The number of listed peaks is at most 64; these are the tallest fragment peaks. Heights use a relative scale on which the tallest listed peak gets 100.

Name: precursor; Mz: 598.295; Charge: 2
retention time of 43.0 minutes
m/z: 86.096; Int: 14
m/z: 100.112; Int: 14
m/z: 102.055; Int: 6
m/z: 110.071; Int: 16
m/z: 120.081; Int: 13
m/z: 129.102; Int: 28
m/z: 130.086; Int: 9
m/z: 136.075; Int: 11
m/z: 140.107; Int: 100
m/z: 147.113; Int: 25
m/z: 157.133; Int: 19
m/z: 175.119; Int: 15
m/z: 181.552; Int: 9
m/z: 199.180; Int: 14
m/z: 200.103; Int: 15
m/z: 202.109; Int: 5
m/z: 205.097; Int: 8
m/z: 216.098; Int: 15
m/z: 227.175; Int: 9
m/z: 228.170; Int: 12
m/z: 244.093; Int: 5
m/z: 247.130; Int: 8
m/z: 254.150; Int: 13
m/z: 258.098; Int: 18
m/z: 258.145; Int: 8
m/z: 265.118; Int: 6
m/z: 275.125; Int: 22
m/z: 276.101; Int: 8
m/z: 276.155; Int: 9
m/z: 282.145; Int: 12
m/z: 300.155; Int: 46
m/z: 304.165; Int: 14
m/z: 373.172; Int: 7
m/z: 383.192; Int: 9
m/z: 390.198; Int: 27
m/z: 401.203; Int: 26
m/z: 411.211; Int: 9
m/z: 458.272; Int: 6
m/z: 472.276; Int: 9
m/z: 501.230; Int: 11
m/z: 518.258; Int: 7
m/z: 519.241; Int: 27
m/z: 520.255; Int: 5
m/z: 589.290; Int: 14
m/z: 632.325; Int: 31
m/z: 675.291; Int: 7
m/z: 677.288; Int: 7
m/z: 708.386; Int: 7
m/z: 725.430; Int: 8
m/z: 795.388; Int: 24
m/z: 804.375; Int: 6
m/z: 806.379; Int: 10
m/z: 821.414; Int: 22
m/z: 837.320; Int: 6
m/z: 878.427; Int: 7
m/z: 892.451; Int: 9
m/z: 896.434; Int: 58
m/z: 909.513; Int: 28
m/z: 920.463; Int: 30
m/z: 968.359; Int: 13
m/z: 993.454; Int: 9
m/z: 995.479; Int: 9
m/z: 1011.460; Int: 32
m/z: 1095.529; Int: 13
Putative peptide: K(prop)DTYIENEK
Confidence: fairly high
Not ruled out: none close
Modified residues: propionylation on K1 | Elemental formula: C52H82N12O20 | Monoisotopic mass: 1194.5768 Da | Cleavages seen: 8 of 8 | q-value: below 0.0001 | Protein: Dolichyl-diphosphooligosaccharide--protein glycosyltransferase subunit 1 (RPN1, P04843) | Precursor neutral mass: 1194.575 Da
Annotated peaks: y7 = 896.43, b2 = 300.16, y8 = 1011.46, y5 = 632.33, y1-H2O = 129.10, y4 = 519.24, y3 = 390.20, b3 = 401.20, y1 = 147.11, y6 = 795.39, a1 = 157.13, int EN-CO = 216.10, parent-H2O²⁺ = 589.29, L/I immonium = 86.10, b2-H2O = 282.15, y4-H2O = 501.23, Y immonium = 136.08, b3-H2O = 383.19, y8-H2O = 993.45, y1-NH3 = 130.09, y2 = 276.16, y2-H2O = 258.15, y3-NH3 = 373.17, y7-H2O = 878.43, int TY = 265.12, E immonium = 102.06, int EN = 244.09

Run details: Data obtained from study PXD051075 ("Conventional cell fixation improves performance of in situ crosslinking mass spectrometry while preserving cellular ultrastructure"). The study's record names Escherichia coli and Homo sapiens. Experimental condition: strain: A549; material: cells; treatment: 4% formaldehyde fixation; dose: 1 mM labeling reagent; time: 30 min labeling; medium: Ham's F-12K with 10% FBS. Digestion of the proteins employed trypsin. The mass spectrometer used was Orbitrap Eclipse, with HCD as the fragmentation method.